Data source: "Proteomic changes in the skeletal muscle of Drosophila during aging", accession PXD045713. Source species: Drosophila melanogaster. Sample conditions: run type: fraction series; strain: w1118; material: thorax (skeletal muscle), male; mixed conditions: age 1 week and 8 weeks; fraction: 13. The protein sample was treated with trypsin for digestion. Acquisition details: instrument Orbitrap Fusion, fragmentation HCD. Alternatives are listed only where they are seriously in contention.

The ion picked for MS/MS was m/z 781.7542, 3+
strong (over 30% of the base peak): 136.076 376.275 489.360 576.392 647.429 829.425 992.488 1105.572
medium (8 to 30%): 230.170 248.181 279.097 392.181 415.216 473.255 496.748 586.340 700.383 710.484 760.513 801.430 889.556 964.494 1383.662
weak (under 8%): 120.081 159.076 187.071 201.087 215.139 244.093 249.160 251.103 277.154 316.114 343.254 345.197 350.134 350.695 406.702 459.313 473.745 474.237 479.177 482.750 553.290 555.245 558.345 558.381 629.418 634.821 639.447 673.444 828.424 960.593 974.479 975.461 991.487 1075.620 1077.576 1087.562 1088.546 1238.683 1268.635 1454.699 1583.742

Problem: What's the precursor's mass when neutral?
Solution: By the relation M = (m/z − 1.00728) × 3, M is 2342.241 Da.

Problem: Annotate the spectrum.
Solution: b5 = 829.43, b6 = 992.49, y1 = 376.28, y3 = 576.39, imm. Y = 136.08, y4 = 647.43, b7 = 1105.57, y2 = 489.36, cleaved tag = 230.17, b4 = 700.38, y5 = 760.51, b3 = 586.34, internal YD = 279.10, b2 = 473.26, a6 = 964.49, internal LYD = 392.18, b9 = 1383.66, y6 = 889.56, a5 = 801.43, internal AE = 201.09, internal YDA = 350.13, internal DAE = 316.11, internal YL-CO = 249.16, b8 = 1268.64, internal YL = 277.15, internal DA = 187.07, y8 = 1075.62, internal AS = 159.08, internal NE = 244.09, y7 = 960.59, y4-H2O = 629.42, a7 = 1077.58, b1 = 345.20, b6-NH3 = 975.46, internal YDAE = 479.18, a3 = 558.35, b11 = 1583.74, internal YLYD = 555.25, y3-H2O = 558.38, b6-H2O = 974.48, y9 = 1238.68, b7-NH3 = 1088.55, internal YD-CO = 251.10, b10 = 1454.70, b7-H2O = 1087.56

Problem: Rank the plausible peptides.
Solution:
1. [TMT6plex]-DQLNEYLYDAELASLK[TMT6plex] [firm]

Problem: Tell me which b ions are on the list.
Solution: b1, b2, b3, b4, b5, b6, b7, b8, b9, b10 and b11.

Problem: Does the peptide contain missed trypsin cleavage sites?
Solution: Missed cleavages: none.

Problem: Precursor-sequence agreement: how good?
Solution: The mass error is -0.2 ppm, as the calculated m/z is 781.7543.

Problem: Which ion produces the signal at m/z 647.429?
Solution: The peak at m/z 647.429 comes from y4, that is, the last 4 residues (ASLK), charge 1+.